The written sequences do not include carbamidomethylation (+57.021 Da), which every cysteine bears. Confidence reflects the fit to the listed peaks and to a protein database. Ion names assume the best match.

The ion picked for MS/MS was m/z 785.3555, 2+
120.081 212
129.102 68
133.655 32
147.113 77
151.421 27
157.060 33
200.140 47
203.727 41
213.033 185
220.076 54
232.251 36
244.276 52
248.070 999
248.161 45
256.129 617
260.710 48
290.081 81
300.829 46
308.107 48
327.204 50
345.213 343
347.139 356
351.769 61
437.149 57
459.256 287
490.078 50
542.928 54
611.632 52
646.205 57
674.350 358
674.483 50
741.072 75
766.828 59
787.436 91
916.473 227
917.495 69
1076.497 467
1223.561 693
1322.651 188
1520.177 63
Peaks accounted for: y1+ +K at 147.11; y2+ +T at 248.16; y3+ +P at 345.21; y4+ +N at 459.26; y6+ +SQ at 674.35; y7+ +I at 787.44; y8+ +E at 916.47; y9+ +C at 1076.50; y10+ +F at 1223.56; y11+ +V at 1322.65; b2+ +SC at 248.07; b3+ +V at 347.14; y1-H2O+ at 129.10; y3-H2O+ at 327.20; a2+ at 220.08; internal CE at 290.08; internal FC at 308.11; internal FCE at 437.15; F immonium at 120.08
Leading candidate: SCVFCEISQNPTK
Reliability: almost certain, 99%
Formula: C65H104N18O23S2
Intensity explained: 73%
Backbone bonds with an ion: 10 of 12
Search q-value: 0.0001
Measured neutral mass: 1568.696 Da

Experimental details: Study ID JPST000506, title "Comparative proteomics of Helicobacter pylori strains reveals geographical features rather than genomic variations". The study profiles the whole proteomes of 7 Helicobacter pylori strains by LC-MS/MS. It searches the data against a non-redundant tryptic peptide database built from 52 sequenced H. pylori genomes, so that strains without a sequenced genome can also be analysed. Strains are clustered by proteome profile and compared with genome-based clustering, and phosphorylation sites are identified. Bacterial cell lysates digested with trypsin, with phosphopeptide analysis; LC-MS/MS on Q Exactive and TripleTOF 5600 instruments. Conditions of this sample: organism: Helicobacter pylori. Protease: trypsin.